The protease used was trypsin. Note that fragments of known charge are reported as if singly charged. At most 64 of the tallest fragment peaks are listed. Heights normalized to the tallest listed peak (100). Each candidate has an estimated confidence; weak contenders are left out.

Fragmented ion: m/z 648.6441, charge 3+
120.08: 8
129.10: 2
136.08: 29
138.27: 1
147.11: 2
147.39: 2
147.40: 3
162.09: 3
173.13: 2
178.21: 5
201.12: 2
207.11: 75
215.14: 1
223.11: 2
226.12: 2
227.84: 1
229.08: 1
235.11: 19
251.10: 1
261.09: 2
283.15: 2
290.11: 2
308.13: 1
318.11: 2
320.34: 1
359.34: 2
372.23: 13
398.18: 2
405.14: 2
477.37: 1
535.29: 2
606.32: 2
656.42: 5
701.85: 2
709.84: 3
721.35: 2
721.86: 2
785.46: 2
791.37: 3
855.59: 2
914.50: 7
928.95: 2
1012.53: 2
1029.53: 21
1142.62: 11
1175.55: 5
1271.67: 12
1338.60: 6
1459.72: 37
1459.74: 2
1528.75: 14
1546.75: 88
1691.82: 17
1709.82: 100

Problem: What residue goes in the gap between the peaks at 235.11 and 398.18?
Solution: Gap: 163.07 | Match: tyrosine (Y) | Residue mass: 163.06

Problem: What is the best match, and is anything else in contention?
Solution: SFYSGMEIDEERKPQK
P(correct): 0.99

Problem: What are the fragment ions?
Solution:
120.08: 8 imm F
129.10: 2 y1-H2O
136.08: 29 imm Y
138.27: 1 ?
147.11: 2 y1
147.39: 2 ?
147.40: 3 ?
162.09: 3 ?
173.13: 2 ?
178.21: 5 ?
201.12: 2 ?
207.11: 75 a2
215.14: 1 ?
223.11: 2 ?
226.12: 2 internal PQ
227.84: 1 ?
229.08: 1 ?
235.11: 19 b2
251.10: 1 ?
261.09: 2 internal ME
283.15: 2 ?
290.11: 2 internal YSG-H2O
308.13: 1 internal YSG
318.11: 2 internal GME
320.34: 1 ?
359.34: 2 ?
372.23: 13 y3
398.18: 2 b3
405.14: 2 internal SGME
477.37: 1 ?
535.29: 2 ?
606.32: 2 ?
656.42: 5 y5
701.85: 2 y11 2+
709.84: 3 ?
721.35: 2 y12-H2O 2+
721.86: 2 ?
785.46: 2 y6
791.37: 3 ?
855.59: 2 ?
914.50: 7 y7
928.95: 2 y15 2+
1012.53: 2 ?
1029.53: 21 y8
1142.62: 11 y9
1175.55: 5 ?
1271.67: 12 y10
1338.60: 6 ?
1459.72: 37 y12
1459.74: 2 ?
1528.75: 14 y13-H2O
1546.75: 88 y13
1691.82: 17 y14-H2O
1709.82: 100 y14